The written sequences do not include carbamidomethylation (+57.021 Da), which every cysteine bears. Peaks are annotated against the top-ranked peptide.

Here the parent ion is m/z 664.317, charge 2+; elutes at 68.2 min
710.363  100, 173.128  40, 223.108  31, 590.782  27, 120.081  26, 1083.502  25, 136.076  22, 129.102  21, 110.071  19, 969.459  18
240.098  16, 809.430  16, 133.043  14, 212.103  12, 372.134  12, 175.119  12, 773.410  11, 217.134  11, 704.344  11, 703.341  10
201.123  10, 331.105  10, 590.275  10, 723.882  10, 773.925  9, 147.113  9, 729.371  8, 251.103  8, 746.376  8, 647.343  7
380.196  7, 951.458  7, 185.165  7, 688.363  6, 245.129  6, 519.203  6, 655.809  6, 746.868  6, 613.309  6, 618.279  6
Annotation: imm(F) at 120.081, imm(C(cam)) at 133.043, y1 at 175.119, internal-PN at 212.103, a2 at 217.134, b2 at 245.129, internal-PNC at 372.134, b4 at 519.203, y10(2+) at 590.782, y5 at 613.309, p-NH3(2+) at 655.809, y6 at 710.363, y7 at 809.430, y8-H2O at 951.458, y8 at 969.459, y9 at 1083.502
Top hit: FPNCVPSFGFR (99%)
PTMs: only the fixed ones | Theoretical neutral mass: 1326.6179 Da | Bond coverage: 7 of 10 | Protein match: Integrin beta-5 (Itgb5, O70309) | Measured neutral mass: 1326.619 Da | Order not fixed by the main ion series: S7-F10

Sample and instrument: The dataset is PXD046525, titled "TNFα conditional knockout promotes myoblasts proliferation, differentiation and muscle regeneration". Organism: Mus musculus. Sample details: material: primary myoblasts; genotype: floxed control (Tnf flox); time: 2 days differentiation; extract: cytoplasmic protein fraction. The proteins had been digested by trypsin. Recorded with HCD fragmentation (instrument: Orbitrap Exploris 480).